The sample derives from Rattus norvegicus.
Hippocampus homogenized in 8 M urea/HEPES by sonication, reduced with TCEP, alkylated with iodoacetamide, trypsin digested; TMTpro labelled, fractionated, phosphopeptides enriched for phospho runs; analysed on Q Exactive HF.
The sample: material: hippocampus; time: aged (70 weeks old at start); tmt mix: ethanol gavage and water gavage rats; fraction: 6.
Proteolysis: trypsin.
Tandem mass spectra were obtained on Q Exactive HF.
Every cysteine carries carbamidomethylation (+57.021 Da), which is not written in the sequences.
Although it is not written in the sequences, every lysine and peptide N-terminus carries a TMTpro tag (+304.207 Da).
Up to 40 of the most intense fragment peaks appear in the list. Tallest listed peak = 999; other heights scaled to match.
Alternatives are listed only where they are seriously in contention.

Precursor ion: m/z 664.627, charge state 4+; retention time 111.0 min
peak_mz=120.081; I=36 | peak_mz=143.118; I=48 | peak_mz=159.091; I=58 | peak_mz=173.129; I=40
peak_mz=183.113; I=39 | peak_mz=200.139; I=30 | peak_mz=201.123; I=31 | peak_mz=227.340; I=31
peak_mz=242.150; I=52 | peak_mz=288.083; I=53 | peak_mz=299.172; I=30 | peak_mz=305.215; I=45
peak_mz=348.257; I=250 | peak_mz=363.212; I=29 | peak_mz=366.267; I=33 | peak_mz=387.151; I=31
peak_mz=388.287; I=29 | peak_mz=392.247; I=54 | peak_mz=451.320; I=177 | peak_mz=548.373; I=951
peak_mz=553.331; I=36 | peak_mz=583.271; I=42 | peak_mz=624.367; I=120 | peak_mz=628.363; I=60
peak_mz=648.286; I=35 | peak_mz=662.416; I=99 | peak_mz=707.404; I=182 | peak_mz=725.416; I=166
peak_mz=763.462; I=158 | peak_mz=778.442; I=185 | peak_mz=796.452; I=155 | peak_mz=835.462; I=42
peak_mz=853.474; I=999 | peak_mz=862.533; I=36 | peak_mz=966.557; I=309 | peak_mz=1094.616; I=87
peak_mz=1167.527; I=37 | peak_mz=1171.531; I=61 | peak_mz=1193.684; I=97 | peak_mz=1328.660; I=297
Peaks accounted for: 451.320 (y1 +K), 548.373 (y2 +P), 662.416 (y3 +N), 763.462 (y4 +T), 862.533 (y5 +V), 553.331 (b2 +FT), 624.367 (b3 +A), 725.416 (b4 +T), 796.452 (b5 +A), 853.474 (b6 +G), 966.557 (b7 +I), 1094.616 (b8 +Q), 1193.684 (b9 +V), 707.404 (b4-18), 778.442 (b5-18), 835.462 (b6-18), 173.129 (int TV-28), 183.113 (int TV-18), 201.123 (int TV), 242.150 (int IQ), 288.083 (int GDD), 299.172 (int GIQ), 387.151 (int VGDD), 120.081 (Imm-F), 305.215 (tag ion)
Peptide matches:
#1 FTATAGIQVVGDDLTVTNPK - 99%
Calculated monoisotopic mass: 2654.4776 Da; Backbone bonds with an ion: 13 of 19; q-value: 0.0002; Residues whose order the peaks leave open: F1-T2, V10-T15